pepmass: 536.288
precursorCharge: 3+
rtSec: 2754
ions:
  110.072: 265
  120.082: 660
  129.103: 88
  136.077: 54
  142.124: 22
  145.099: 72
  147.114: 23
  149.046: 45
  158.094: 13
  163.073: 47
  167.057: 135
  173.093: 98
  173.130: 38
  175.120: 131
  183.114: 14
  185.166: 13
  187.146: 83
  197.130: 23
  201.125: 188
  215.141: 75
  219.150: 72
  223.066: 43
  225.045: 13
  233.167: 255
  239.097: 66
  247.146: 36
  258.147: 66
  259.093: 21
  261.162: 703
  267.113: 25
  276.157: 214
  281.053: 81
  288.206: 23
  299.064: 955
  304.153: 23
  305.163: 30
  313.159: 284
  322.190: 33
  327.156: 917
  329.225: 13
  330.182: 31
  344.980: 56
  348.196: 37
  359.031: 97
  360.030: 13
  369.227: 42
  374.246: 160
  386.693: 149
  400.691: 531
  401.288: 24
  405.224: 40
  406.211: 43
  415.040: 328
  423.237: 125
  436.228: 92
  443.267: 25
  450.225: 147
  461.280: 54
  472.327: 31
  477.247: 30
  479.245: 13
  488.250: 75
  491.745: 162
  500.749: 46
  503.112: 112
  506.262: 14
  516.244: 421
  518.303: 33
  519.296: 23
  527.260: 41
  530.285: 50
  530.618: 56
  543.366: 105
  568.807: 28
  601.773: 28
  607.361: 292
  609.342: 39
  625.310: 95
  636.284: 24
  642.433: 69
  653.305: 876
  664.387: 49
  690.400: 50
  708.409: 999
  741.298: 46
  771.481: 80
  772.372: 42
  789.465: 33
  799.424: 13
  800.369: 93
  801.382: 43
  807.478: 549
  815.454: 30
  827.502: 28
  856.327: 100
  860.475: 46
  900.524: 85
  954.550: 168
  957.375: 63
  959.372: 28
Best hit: RTEEHFVTALTFR - high
Modifications: none; Elemental formula: C72H111N21O21; Organism: Homo sapiens; Neutral mass: 1605.842 Da
Identified fragments: y6 = 708.409, b5²⁺ = 327.156, b5 = 653.305, F immonium = 120.082, y7 = 807.478, b6²⁺ = 400.691, b4 = 516.244, y5 = 607.361, H immonium = 110.072, internal VT = 201.125, y8 = 954.550, b8-H2O²⁺ = 491.745, b7²⁺ = 450.225, y1 = 175.120, y3 = 423.237, internal TA = 173.093, a5 = 625.310, b6 = 800.369, internal LT-CO = 187.146, a4 = 488.250, internal LT = 215.141, internal FV-CO = 219.150, internal TA-CO = 145.099, parent-H2O³⁺ isotope = 530.618, y6-H2O = 690.400, parent-H2O³⁺ = 530.285, b8²⁺ = 500.749, y3-NH3 = 406.211, b9-H2O²⁺ = 527.260, y3-H2O = 405.224, internal VT-CO = 173.130, internal FVT = 348.196, internal FV = 247.146, y2 = 322.190, y7-H2O = 789.465, internal FVT-H2O = 330.182, y2-NH3 = 305.163, internal EH = 267.113, b5-NH3 = 636.284, y4-NH3 = 519.296, internal LT-H2O = 197.130, internal EE = 259.093, internal VT-H2O = 183.114, y1-NH3 = 158.094

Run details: The sample was prepared from Homo sapiens. Method used for fragmentation: HCD.